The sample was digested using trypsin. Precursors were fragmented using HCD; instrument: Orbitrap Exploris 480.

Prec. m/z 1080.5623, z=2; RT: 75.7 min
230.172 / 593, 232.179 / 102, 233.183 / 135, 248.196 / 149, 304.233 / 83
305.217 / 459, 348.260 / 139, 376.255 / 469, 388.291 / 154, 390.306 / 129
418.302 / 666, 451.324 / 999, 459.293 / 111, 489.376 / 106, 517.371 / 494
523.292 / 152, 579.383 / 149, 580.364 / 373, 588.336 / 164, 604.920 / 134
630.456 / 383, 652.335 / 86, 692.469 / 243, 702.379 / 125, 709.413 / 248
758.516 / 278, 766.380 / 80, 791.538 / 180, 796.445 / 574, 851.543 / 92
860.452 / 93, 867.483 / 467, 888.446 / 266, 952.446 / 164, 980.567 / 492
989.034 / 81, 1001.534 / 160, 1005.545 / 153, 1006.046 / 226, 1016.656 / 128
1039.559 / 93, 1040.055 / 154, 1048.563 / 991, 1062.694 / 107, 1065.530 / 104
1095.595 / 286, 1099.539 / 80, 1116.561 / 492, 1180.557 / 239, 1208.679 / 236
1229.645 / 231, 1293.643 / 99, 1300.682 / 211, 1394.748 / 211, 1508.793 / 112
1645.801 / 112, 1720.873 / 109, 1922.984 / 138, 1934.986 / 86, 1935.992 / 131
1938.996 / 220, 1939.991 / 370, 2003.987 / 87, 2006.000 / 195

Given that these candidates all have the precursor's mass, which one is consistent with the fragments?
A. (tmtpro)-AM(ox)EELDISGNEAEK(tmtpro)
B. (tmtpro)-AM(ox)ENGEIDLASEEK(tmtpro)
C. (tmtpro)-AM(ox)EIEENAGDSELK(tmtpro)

B, which is (tmtpro)-AM(ox)ENGEIDLASEEK(tmtpro).

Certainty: almost certain
Peak identities: y1+ at 451.324; y2+ at 580.364; y3+ at 709.413; y4+ at 796.445; y5+ at 867.483; y6+ at 980.567; y7+ at 1095.595; y8+ at 1208.679; y10+ at 1394.748; y11+ at 1508.793; b1+ at 376.255; b2+ at 523.292; b3+ at 652.335; b4+ at 766.380; b6+ at 952.446; b7+ at 1065.530; b8+ at 1180.557; b9+ at 1293.643; y13-CH4SO+ at 1720.873; b2-CH4SO+ at 459.293; b3-CH4SO+ at 588.336; b4-CH4SO+ at 702.379; b6-CH4SO+ at 888.446; b7-CH4SO+ at 1001.534; b8-CH4SO+ at 1116.561; b9-CH4SO+ at 1229.645; b10-CH4SO+ at 1300.682; b13-CH4SO+ at 1645.801; a1+ at 348.260; precursor-CH4SO++ at 1048.563; tag ion at 305.217